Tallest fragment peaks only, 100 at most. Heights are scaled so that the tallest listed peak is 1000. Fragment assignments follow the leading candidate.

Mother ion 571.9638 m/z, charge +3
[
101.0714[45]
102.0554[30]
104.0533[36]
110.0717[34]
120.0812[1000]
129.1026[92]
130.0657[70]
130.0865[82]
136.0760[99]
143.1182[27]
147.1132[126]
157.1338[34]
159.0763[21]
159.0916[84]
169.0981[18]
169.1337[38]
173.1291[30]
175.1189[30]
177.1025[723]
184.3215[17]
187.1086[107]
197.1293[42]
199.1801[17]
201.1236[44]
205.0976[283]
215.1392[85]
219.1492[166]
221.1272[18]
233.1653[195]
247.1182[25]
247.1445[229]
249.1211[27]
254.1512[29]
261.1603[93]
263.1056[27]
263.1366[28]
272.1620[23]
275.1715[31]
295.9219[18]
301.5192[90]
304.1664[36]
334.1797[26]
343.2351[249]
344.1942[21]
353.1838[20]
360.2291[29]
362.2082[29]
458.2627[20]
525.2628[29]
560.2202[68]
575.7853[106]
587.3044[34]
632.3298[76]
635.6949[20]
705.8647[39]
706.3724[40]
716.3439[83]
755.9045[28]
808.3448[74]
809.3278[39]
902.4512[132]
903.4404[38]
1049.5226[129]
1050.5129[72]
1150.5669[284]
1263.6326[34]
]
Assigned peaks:
| m/z | ion |
|---|---|
| 147.11 | y_1 |
| 343.24 | y_3 |
| 458.26 | y_4 |
| 587.30 | y_5 |
| 716.34 | y_6 |
| 902.45 | y_7 |
| 1049.52 | y_8 |
| 525.26 | y_8 2+ |
| 1150.57 | y_9 |
| 575.79 | y_9 2+ |
| 632.33 | y_10 2+ |
| 705.86 | y_11 2+ |
| 205.10 | b_2 |
| 304.17 | b_3 |
| 129.10 | y_1-H2O |
| 130.09 | y_1-NH3 |
| 177.10 | a_2 |
| 169.13 | internal PV-CO |
| 197.13 | internal PV |
| 215.14 | internal IT |
| 219.15 | internal FV-CO |
| 233.17 | internal FI-CO |
| 247.14 | internal FV |
| 261.16 | internal FI |
| 334.18 | internal FK[+58.0055] |
| 360.23 | internal VFI |
| 362.21 | internal FIT |
| 560.22 | internal K[+58.0055]EED |
| 102.06 | imm. E |
| 120.08 | imm. F |
| 706.37 | y_11 2+ M+1 |
Interpretation: GFVFITFK[+58.0055]EEDPVK
P(correct): 0.75

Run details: Recorded for this sample: organism: Gallus gallus; fraction: high-pH fraction 7. Digest: trypsin. Spectra were recorded on Q Exactive using HCD fragmentation.